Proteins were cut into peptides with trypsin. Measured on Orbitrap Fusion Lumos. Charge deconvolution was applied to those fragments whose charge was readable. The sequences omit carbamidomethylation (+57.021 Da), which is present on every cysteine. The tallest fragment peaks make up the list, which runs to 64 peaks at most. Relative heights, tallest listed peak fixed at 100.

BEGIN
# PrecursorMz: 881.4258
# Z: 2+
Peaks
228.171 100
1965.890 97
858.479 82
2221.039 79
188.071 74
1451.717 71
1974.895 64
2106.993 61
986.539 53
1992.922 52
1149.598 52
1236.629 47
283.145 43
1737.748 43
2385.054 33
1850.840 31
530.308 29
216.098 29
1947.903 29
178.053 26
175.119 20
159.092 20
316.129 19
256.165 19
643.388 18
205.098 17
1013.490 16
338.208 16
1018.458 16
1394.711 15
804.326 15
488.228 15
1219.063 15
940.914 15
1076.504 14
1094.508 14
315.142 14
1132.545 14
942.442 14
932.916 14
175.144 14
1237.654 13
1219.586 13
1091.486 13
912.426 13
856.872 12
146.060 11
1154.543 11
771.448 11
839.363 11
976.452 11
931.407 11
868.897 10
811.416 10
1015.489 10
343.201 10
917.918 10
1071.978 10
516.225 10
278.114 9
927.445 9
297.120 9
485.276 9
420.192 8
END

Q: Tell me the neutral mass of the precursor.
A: 1760.837 Da, calculated as (m/z − 1.00728) × 2.

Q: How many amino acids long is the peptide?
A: The peptide is 15 residues long.

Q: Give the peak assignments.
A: 175.119 = y1, 530.308 = y4, 643.388 = y5, 771.448 = y6, 858.479 = y7, 986.539 = y8, 1149.598 = y9, 1236.629 = y10, 1394.711 = y12, 1451.717 = y13, 283.145 = a2, 216.098 = internal GGT, 278.114 = internal YGG

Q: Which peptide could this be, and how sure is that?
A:
1. FYGGTSYQSQINQIR | good

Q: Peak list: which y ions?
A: y1, y4, y5, y6, y7, y8, y9, y10, y12 and y13.